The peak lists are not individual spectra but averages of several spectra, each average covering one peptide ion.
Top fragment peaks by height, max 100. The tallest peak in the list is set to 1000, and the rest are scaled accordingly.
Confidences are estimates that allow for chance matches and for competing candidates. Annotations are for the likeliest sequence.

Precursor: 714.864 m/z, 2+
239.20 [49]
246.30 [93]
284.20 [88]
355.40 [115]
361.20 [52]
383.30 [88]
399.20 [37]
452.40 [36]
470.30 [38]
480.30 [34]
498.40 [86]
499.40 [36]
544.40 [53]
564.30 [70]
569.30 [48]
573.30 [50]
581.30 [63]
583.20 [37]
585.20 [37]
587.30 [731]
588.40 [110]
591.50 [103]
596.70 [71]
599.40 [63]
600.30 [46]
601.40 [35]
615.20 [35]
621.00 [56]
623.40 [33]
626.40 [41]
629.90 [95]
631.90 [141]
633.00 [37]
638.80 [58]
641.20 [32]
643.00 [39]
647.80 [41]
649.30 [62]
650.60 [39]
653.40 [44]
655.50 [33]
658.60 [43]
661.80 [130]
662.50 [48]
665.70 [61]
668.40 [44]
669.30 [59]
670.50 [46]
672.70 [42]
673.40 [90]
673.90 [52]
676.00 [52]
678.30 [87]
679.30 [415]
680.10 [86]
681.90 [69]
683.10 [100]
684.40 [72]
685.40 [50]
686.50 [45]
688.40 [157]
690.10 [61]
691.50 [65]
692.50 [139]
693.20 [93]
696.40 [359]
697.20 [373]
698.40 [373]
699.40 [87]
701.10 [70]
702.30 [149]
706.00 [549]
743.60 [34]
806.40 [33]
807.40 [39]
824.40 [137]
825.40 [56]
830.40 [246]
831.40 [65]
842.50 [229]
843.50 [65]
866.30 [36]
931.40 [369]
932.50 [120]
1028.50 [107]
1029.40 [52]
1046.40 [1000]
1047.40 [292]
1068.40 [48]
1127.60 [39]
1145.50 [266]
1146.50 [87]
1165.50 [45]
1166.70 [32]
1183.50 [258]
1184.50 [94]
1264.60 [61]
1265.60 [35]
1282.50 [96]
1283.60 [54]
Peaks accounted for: 246.30 -> y2 | 284.20 -> b3 | 361.20 -> y3 | 383.30 -> b4 | 470.30 -> a5 | 480.30 -> b5-H2O | 498.40 -> b5 | 499.40 -> b5 iso1 | 569.30 -> y5-H2O | 581.30 -> b6-H2O | 587.30 -> y5 | 588.40 -> y5 iso1 | 599.40 -> b6 | 629.90 -> y11++ | 696.40 -> b7-H2O | 706.00 -> precursor-H2O++ | 824.40 -> b8-H2O | 830.40 -> y7 | 831.40 -> y7 iso1 | 842.50 -> b8 | 843.50 -> b8 iso1 | 931.40 -> y8 | 932.50 -> y8 iso1 | 1028.50 -> y9-H2O | 1046.40 -> y9 | 1047.40 -> y9 iso1 | 1068.40 -> b10 | 1145.50 -> y10 | 1146.50 -> y10 iso1 | 1165.50 -> b11-H2O | 1166.70 -> b11-H2O iso1 | 1183.50 -> b11 | 1184.50 -> b11 iso1 | 1264.60 -> b12-H2O | 1282.50 -> b12 | 1283.60 -> b12 iso1
Possible identities:
1) LGLVDTDQPEDVK (99%)
Modifications: none | Molecular formula: C61H101N15O24 | Calculated monoisotopic mass: 1427.7144 Da | Share of listed intensity explained: 56% | Bonds covered: 9 of 12 | Species: Schizosaccharomyces pombe

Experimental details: This one is from Schizosaccharomyces pombe. Fragmentation = CID. The fragment scans are low resolution (about ±0.5 m/z).